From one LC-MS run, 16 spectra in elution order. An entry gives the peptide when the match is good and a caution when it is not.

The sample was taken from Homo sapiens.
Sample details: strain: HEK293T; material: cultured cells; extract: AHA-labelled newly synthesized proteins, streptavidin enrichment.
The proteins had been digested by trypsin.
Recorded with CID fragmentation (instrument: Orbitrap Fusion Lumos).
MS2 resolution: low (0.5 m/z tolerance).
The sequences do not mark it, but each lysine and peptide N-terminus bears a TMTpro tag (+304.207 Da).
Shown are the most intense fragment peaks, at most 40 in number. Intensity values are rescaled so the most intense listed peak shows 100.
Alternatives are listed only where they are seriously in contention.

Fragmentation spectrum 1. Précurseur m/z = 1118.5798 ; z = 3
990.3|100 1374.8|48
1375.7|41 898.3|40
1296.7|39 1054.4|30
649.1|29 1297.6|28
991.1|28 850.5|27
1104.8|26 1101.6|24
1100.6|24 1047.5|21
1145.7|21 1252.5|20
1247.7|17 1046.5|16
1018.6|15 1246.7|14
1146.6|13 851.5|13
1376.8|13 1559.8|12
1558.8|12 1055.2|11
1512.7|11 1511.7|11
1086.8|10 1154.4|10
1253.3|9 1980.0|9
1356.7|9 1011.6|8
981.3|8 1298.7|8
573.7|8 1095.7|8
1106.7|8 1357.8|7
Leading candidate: TEVSEPVVTQPSPSVSQPSTSQSEEK as its M+1 isotope (weak, 50%) / TEVSEPVVTQPSPSVSQ(deam)PSTSQSEEK (very weak, 30%)
Peak assignments (first sequence): 573.7 (b8^2); 649.1 (y9^2); 850.5 (b5); 851.5 (b5 13C); 898.3 (y14^2); 990.3 (y16^2); 1011.6 (y6); 1018.6 (a7); 1046.5 (b7); 1054.4 (y17^2); 1104.8 (y18^2); 1145.7 (b8); 1146.6 (b8 13C); 1154.4 (y19^2); 1246.7 (b9); 1252.5 (y21^2); 1296.7 (y9); 1297.6 (y9 13C); 1356.7 (b10-H2O); 1374.8 (b10); 1375.7 (b10 13C); 1511.7 (y11); 1512.7 (y11 13C); 1558.8 (b12); 1559.8 (b12 13C)

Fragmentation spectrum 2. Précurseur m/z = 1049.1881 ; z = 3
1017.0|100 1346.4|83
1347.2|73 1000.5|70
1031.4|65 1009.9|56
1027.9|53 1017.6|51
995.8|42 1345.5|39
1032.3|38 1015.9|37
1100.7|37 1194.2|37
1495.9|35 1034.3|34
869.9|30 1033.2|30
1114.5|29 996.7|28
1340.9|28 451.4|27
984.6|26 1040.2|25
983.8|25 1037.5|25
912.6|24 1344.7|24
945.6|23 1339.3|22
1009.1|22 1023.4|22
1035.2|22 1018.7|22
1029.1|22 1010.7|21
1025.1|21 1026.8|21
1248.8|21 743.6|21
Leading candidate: ILLVDSPGM(ox)GNADDEQQEEGTSSK as its M+1 isotope (weak, 40%)
Peak assignments: 451.4 (y1); 743.6 (b4); 912.6 (y6); 945.6 (b6); 1023.4 (y16^2); 1100.7 (y18^2)

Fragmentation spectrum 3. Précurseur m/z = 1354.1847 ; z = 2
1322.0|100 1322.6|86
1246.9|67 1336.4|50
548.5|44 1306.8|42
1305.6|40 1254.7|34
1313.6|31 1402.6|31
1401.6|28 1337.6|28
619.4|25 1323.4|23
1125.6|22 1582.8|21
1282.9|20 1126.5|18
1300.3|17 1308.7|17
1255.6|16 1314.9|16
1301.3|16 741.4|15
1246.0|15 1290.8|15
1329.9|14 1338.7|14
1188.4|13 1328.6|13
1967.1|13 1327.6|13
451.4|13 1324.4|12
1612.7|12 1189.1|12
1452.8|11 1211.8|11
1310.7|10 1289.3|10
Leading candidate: APDM(ox)SSSEEFPSFGAQVAPK as its M+1 isotope (strong, 90%)
Modifications: oxidation on M4
Calculated mass: 2705.3504 Da
Peak assignments: 451.4 (y1); 548.5 (y2); 619.4 (y3); 1125.6 (b8); 1126.5 (b8 13C); 1254.7 (b9); 1255.6 (b9 13C); 1305.6 (y10); 1401.6 (b10); 1402.6 (b10 13C); 1452.8 (y11)

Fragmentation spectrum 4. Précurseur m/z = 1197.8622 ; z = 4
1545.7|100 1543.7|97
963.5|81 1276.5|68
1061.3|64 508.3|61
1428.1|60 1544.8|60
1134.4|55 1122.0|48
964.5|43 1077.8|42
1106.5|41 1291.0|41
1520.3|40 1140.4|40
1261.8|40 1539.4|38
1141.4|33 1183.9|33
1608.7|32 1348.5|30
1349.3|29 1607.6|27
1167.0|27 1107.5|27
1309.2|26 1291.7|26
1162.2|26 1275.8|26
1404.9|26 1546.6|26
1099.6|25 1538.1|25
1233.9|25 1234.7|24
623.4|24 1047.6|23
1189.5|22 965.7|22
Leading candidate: EGIEEEDQEEDKN(deam)IVVDDITEQKPEPQDDGK (weak, 55%) / EGIEEEDQ(deam)EEDKNIVVDDITEQKPEPQDDGK (very weak, 20%) / EGIEEEDQEEDKNIVVDDITEQKPEPQDDGK as its M+1 isotope (very weak, 5%)
Peak assignments (first sequence): 508.3 (y2); 623.4 (y3); 963.5 (y6); 964.5 (y6 13C); 1061.3 (y20^3); 1099.6 (y21^3); 1106.5 (b7); 1107.5 (b7 13C); 1162.2 (y15^2); 1183.9 (b15^2); 1189.5 (y8); 1233.9 (b16^2); 1291.0 (b17^2); 1309.2 (y18-NH3^2 or y18-H2O^2); 1348.5 (b18^2); 1428.1 (b29^3); 1520.3 (b21^2); 1607.6 (b11); 1608.7 (b11 13C)

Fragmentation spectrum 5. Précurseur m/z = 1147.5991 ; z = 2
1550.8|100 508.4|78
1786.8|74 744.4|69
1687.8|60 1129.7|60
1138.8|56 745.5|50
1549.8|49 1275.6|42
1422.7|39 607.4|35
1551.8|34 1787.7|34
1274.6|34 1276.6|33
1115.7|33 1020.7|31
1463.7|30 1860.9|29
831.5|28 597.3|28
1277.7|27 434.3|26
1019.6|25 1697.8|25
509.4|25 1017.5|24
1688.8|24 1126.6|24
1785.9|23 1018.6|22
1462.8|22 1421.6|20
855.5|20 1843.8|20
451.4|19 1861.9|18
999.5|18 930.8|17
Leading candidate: EYFSWEGAFQHVGK as its M+1 isotope (strong, 95%) / EYFSWEGAFQ(deam)HVGK (very weak, 5%)
Modifications: only the fixed ones
Calculated mass: 2292.1824 Da
Peak assignments (first sequence): 434.3 (b1); 451.4 (y1); 508.4 (y2); 509.4 (y2 13C); 597.3 (b2); 607.4 (y3); 744.4 (b3 or y4); 831.5 (b4); 855.5 (y5-NH3); 930.8 (y13^2); 999.5 (b5-H2O); 1017.5 (b5); 1019.6 (y6); 1274.6 (b8); 1421.6 (b9); 1462.8 (y10); 1549.8 (y11 or b10); 1785.9 (b12)

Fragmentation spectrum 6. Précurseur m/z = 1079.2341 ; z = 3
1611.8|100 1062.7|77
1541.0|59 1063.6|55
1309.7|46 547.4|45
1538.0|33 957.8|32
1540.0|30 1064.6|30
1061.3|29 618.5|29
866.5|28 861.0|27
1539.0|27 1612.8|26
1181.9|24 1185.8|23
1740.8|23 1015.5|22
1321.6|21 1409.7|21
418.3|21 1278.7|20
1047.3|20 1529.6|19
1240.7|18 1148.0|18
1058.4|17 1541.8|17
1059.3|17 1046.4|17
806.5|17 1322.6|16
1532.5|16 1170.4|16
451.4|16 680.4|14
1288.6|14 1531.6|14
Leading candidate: LEAPFTQDDTLGLEN(deam)SHPVWTQK (weak, 55%) / LEAPFTQ(deam)DDTLGLENSHPVWTQK (very weak, 15%)
Peak assignments (first sequence): 418.3 (b1); 451.4 (y1); 547.4 (b2); 618.5 (b3); 680.4 (y3); 866.5 (y4); 957.8 (y14^2); 1015.5 (y15^2); 1062.7 (y6); 1063.6 (y6 13C); 1185.8 (b19^2); 1278.7 (b20^2); 1309.7 (y20^2); 1321.6 (b9); 1322.6 (b9 13C); 1409.7 (y22^2)

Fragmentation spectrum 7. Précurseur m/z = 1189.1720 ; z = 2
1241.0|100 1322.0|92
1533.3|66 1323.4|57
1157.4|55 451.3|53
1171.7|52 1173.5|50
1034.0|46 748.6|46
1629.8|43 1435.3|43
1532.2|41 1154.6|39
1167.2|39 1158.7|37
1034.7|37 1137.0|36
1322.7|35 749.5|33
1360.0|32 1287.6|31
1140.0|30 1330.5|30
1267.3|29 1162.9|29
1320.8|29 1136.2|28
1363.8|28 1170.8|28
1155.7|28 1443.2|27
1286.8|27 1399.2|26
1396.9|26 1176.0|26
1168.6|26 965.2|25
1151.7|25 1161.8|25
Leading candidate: ARGTRPFVISRSTFAGHGR (very weak, 25%) / GLPLVDDGGWN(deam)TVPISK (very weak, 20%)
Peak assignments (first sequence): 1161.8 (a8); 1170.8 (y11-H2O); 1171.7 (b8-H2O); 1287.6 (y12)

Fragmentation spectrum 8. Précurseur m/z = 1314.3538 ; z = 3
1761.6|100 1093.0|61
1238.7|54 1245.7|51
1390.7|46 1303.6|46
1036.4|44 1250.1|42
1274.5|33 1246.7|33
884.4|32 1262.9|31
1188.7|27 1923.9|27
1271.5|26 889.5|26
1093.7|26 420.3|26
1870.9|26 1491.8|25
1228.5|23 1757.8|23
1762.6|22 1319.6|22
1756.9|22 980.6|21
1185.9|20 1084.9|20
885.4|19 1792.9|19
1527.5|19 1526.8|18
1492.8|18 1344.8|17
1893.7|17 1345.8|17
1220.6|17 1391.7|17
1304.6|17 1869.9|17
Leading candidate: DPEAGDVEADPGLADLPQ(deam)QLLFVHQGETELK (very weak, 25%) / DPEAGDVEADPGLADLPQQ(deam)LLFVHQGETELK (very weak, 25%) / DPEAGDVEADPGLADLPQQLLFVHQ(deam)GETELK (very weak, 20%) / DPEAGDVEADPGLADLPQQLLFVHQGETELK as its M+1 isotope (very weak, 15%)
Peak assignments (first sequence): 420.3 (b1); 889.5 (b6); 980.6 (y6); 1036.4 (y15^2); 1093.0 (y16^2); 1188.7 (b9); 1245.7 (y8); 1246.7 (y8 13C); 1271.5 (y20^2); 1303.6 (b10); 1304.6 (b10 13C); 1319.6 (y21^2); 1344.8 (y9); 1345.8 (y9 13C); 1491.8 (y10); 1492.8 (y10 13C); 1526.8 (y25^2); 1756.9 (b15); 1757.8 (b15 13C); 1761.6 (y30^2); 1869.9 (b16)

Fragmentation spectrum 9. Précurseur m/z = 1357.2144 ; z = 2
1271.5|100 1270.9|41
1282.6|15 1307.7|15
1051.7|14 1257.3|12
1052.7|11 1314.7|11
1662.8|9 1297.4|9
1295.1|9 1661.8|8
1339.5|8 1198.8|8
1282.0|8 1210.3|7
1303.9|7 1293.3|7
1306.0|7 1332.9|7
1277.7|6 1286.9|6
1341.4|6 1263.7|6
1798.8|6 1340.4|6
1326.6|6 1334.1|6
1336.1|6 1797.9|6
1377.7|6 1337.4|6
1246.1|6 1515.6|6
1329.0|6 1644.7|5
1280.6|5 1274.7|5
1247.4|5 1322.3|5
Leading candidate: FLSGSWSEFSTQPENFLK as its M+1 isotope (weak, 60%)
Peak assignments: 1051.7 (y6); 1052.7 (y6 13C); 1198.8 (b8); 1263.7 (y8-NH3); 1280.6 (y8); 1644.7 (b12-NH3); 1661.8 (b12); 1662.8 (b12 13C)

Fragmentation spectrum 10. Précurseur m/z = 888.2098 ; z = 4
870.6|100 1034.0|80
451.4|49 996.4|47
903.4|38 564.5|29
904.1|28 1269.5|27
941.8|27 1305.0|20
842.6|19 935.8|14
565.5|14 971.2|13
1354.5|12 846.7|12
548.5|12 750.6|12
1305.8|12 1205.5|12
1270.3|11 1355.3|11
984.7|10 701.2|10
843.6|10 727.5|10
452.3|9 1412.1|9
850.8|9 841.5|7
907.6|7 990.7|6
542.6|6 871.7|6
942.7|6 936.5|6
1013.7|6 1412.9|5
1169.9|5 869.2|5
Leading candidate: DVQN(deam)TFYDIVAELGAMEHAQAVDYIK (weak, 40%) / DVQ(deam)NTFYDIVAELGAMEHAQAVDYIK (very weak, 35%)
Peak assignments (first sequence): 451.4 (y1); 452.3 (y1 13C); 564.5 (y2); 565.5 (y2 13C); 727.5 (y3); 842.6 (y4); 843.6 (y4 13C); 869.2 (y13^2); 907.6 (b13^2); 936.5 (b14^2); 941.8 (y5); 942.7 (y5 13C); 1205.5 (b19^2); 1269.5 (b20^2); 1305.0 (b21^2); 1354.5 (b22^2); 1412.1 (b23^2)

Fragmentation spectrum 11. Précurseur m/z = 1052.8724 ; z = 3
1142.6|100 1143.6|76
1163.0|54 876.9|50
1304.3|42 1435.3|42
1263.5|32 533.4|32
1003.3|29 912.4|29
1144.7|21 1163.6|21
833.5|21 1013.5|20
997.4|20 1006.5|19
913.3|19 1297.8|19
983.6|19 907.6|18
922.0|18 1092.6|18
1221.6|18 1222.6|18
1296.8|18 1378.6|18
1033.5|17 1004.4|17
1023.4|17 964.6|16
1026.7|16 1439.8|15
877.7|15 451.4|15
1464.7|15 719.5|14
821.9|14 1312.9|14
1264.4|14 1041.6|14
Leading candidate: AFVEYEVPEAAQLALEQMNSVMLGGR (strong, 90%)
Modifications: only the fixed ones
Calculated mass: 3155.5956 Da
Precursor mass error: -0.1 ppm
Cleavage: one end was not made by the enzyme
Peak assignments: 533.4 (y5); 719.5 (y7); 833.5 (y8); 876.9 (b13^2); 912.4 (b14^2); 964.6 (y9); 1033.5 (b16^2); 1092.6 (y10); 1142.6 (b7); 1143.6 (b7 13C); 1163.0 (b18^2); 1221.6 (y11); 1263.5 (b20^2); 1312.9 (b21^2); 1378.6 (b22^2); 1439.8 (b10)

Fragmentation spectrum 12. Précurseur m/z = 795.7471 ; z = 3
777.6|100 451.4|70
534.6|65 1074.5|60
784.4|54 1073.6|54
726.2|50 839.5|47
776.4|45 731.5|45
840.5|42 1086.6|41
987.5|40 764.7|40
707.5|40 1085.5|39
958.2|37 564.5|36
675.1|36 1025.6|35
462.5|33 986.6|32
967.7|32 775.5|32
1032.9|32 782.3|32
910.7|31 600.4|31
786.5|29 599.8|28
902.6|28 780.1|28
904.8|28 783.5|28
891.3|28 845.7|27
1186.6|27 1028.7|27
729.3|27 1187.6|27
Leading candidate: GMDVSFSGILSFIEDVAHR as its M+1 isotope (strong, 90%)
Modifications: only the fixed ones
Calculated mass: 2383.2167 Da
Peak assignments: 599.8 (b9^2); 675.1 (y18^3); 707.5 (b4); 764.7 (b12-H2O^2); 839.5 (y7); 986.6 (y8); 1073.6 (y9); 1085.5 (b8); 1186.6 (y10)

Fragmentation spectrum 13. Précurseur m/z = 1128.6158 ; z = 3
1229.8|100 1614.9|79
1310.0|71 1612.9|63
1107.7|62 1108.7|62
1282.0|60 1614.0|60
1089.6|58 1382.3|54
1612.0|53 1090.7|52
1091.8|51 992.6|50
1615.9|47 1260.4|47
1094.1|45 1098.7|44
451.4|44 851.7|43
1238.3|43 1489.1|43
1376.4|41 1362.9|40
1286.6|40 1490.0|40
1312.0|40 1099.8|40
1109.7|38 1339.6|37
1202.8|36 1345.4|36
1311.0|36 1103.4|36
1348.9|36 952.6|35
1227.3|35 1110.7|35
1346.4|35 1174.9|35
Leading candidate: LQ(deam)ADDFLQDYTLLINILHSEDLGK (very weak, 25%) / LQADDFLQ(deam)DYTLLINILHSEDLGK (very weak, 20%) / LQADDFLQDYTLLIN(deam)ILHSEDLGK (very weak, 15%) / LQADDFLQDYTLLINILHSEDLGK as its M+1 isotope (very weak, 10%)
Peak assignments (first sequence): 451.4 (y1); 952.6 (y6); 1089.6 (y7); 1108.7 (b7); 1109.7 (b7 13C); 1202.8 (y8); 1260.4 (b19^2); 1382.3 (b21^2)

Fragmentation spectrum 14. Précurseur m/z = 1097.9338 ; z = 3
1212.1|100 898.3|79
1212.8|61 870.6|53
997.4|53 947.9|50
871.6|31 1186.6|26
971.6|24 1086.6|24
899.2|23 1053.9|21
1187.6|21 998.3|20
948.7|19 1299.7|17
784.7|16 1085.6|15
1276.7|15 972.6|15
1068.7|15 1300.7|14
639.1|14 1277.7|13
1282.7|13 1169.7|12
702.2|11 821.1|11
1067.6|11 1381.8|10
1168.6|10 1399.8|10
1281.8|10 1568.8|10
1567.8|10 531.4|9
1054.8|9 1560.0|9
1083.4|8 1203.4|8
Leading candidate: TGPLVEDFLSGFQVVVLTNTPLEDQLR (strong, 90%)
Modifications: only the fixed ones
Calculated mass: 3290.7723 Da
Precursor mass error: +2.2 ppm
Cleavage: one end was not made by the enzyme
Peak assignments: 531.4 (y4); 639.1 (b9^2); 870.6 (y7); 871.6 (y7 13C); 898.3 (b14^2); 947.9 (b15^2); 971.6 (y8); 972.6 (y8 13C); 997.4 (b16^2); 1053.9 (b17^2); 1067.6 (y9-H2O); 1068.7 (y9-NH3); 1085.6 (y9); 1168.6 (y10-H2O); 1169.7 (y10-NH3); 1186.6 (y10); 1187.6 (y10 13C); 1203.4 (b20-NH3^2); 1212.1 (b20^2); 1276.7 (b9); 1277.7 (b9 13C); 1281.8 (y11-H2O); 1282.7 (y11-NH3); 1299.7 (y11); 1300.7 (y11 13C); 1567.8 (b12); 1568.8 (b12 13C)

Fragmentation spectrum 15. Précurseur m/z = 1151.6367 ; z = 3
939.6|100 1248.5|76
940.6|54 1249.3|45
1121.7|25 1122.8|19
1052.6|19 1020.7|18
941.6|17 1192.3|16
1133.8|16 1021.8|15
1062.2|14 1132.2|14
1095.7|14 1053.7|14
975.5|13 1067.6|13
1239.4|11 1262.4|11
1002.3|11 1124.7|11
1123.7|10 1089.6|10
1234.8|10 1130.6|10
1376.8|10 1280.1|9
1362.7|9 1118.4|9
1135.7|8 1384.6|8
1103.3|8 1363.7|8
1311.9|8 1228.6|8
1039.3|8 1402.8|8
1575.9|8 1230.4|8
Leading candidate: FLWGIVTPLATAFGTSSSSATLPLM(ox)MK as its M+1 isotope (very weak, 30%) / FLWGIVTPLATAFGTSSSSATLPLMM(ox)K as its M+1 isotope (very weak, 25%)
Peak assignments (first sequence): 939.6 (y5); 1020.7 (b6); 1021.8 (b6 13C); 1052.6 (y6); 1053.7 (y6 13C); 1121.7 (b7); 1122.8 (b7 13C); 1135.7 (y7-H2O); 1248.5 (b22-H2O^2); 1311.9 (y9); 1362.7 (b24^2); 1402.8 (b10)

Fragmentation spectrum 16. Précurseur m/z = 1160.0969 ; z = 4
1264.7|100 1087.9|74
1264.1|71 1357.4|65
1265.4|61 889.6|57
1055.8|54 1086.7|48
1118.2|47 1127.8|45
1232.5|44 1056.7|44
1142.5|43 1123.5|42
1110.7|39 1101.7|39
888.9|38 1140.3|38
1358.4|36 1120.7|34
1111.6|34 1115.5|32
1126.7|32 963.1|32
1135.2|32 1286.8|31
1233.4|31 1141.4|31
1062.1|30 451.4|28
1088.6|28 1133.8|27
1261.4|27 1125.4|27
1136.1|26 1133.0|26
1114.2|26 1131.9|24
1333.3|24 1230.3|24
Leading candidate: FTYVLQDWQQYFWPQQPPDIDALVGGEVGGLEFGK as its M+1 isotope (weak, 45%)
Peak assignments: 451.4 (y1); 1087.9 (y19^2); 1110.7 (y8); 1111.6 (y8 13C); 1264.1 (y22^2); 1357.4 (y23^2)